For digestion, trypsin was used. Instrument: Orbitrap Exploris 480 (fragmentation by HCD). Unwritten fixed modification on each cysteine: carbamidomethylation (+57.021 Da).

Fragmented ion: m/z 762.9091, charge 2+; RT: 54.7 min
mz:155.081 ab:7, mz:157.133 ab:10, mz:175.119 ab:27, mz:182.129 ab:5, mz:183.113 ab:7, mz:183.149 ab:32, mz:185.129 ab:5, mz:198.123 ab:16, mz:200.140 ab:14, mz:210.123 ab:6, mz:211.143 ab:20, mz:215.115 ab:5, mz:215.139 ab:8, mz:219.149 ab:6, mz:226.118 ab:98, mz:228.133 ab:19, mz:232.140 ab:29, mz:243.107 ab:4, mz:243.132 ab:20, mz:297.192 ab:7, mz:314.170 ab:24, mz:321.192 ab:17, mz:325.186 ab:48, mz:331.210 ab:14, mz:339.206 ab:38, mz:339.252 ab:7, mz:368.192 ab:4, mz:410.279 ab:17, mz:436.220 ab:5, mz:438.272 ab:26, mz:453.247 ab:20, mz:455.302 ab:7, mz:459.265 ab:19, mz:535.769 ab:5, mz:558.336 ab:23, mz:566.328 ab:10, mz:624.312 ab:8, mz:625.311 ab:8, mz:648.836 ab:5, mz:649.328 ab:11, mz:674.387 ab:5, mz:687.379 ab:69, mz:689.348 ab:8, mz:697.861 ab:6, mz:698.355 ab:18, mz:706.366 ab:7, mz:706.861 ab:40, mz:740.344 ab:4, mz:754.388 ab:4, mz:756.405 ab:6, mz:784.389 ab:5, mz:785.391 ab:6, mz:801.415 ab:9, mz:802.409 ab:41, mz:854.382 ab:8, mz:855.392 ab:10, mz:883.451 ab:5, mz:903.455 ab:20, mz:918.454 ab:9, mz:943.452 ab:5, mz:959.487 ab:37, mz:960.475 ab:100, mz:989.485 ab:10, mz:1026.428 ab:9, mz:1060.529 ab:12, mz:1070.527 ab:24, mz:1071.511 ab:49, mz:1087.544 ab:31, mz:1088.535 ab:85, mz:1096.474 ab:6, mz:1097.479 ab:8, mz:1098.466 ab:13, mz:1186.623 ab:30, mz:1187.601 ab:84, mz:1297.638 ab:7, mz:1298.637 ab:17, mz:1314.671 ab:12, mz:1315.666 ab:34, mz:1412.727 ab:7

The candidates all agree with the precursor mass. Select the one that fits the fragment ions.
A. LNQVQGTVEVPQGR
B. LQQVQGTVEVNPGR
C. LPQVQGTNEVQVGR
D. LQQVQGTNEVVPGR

C

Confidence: near certain, 99%
Ions assigned: 175.119 [y1], 183.149 [a2], 211.143 [b2], 215.115 [y2-NH3], 232.140 [y2], 321.192 [b3-H2O], 325.186 [internal PQV], 331.210 [y3], 339.206 [b3], 410.279 [a4], 438.272 [b4], 453.247 [internal PQVQ], 459.265 [y4], 535.769 [y10-NH3++], 558.336 [y5], 566.328 [b5], 648.836 [y12-H2O++], 649.328 [y12-NH3++], 687.379 [y6], 697.861 [y13-NH3++], 706.366 [y13++], 754.388 [precursor-NH3++], 784.389 [y7-NH3], 801.415 [y7], 959.487 [y9], 1070.527 [y10-NH3], 1087.544 [y10], 1186.623 [y11], 1297.638 [y12-NH3], 1314.671 [y12]